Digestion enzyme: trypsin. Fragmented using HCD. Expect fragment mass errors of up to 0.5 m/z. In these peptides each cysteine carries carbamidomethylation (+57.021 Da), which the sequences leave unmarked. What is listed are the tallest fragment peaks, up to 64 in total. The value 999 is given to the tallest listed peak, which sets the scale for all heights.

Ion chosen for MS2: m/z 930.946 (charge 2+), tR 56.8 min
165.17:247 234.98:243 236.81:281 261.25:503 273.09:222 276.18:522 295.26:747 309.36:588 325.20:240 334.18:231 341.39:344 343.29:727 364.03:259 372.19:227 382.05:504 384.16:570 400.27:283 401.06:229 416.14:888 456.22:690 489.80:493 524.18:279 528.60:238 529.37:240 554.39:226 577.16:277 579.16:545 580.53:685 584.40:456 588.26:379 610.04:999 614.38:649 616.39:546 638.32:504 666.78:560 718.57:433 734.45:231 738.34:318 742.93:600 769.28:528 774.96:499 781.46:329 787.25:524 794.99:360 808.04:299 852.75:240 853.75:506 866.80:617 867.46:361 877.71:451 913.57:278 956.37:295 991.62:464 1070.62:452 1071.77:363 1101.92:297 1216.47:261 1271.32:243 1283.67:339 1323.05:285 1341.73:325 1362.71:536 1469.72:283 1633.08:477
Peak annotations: 528.60 -> y5; 1070.62 -> y11; 1362.71 -> y13; 1633.08 -> y16; 400.27 -> b4; 808.04 -> y16-H2O++; 372.19 -> a4; 325.20 -> b3-H2O or y3-H2O; 343.29 -> y3 or b3; 1071.77 -> y11 isotope
Peptide candidates:
- DLNGVEYGSGINNGQPAR, probability 0.90
Modified residues: none
Formula: C77H121N25O29
Theoretical neutral mass: 1859.8762 Da
Explained intensity: 14%
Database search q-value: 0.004
Observed mass: 1859.877 Da